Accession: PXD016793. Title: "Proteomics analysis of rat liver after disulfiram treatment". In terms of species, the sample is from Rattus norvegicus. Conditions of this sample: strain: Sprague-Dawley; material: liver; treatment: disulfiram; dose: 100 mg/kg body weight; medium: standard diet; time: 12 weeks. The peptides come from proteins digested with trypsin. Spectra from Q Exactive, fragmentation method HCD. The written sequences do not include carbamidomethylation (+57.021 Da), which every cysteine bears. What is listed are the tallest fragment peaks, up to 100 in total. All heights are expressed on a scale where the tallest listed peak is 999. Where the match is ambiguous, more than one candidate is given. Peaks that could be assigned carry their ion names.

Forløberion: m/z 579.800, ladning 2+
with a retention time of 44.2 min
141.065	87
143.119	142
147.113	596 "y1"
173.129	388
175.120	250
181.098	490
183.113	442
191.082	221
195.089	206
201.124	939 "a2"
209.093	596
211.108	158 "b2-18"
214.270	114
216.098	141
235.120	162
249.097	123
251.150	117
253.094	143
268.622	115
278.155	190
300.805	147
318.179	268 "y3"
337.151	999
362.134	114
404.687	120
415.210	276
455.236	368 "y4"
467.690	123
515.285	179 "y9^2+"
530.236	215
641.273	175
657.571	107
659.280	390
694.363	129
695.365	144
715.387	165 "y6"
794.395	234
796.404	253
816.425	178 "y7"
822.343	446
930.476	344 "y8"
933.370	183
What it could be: {"EVNTFIHGNK": "99%"}
PTMs: none
Explained intensity: 29%
Cleavages seen: 7 of 9
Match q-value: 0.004
Observed mass: 1157.585 Da